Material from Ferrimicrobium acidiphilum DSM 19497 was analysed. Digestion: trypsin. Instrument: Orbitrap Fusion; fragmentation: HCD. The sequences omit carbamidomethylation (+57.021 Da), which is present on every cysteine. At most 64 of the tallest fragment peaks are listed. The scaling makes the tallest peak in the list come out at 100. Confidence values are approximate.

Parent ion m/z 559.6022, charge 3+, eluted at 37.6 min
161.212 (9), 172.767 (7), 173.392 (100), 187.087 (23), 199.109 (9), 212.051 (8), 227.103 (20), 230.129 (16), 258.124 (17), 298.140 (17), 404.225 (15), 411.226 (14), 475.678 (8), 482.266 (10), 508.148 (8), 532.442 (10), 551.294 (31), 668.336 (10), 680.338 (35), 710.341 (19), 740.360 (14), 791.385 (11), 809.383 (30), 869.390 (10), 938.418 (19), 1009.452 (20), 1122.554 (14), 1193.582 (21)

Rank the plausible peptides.
AWPEALAEEEFQTR
ID confidence: 99%

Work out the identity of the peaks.
internal PE-28 at 199.109 | internal PE at 227.103 | a2 at 230.129 | b2 at 258.124 | internal PEA at 298.140 | y3 at 404.225 | internal PEAL at 411.226 | y4 at 551.294 | b6 at 668.336 | y5 at 680.338 | y12^2+ at 710.341 | y6 at 809.383 | y7 at 938.418 | y8 at 1009.452 | y9 at 1122.554 | y10 at 1193.582

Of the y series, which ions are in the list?
y3, y4, y5, y6, y7, y8, y9, y10 and y12.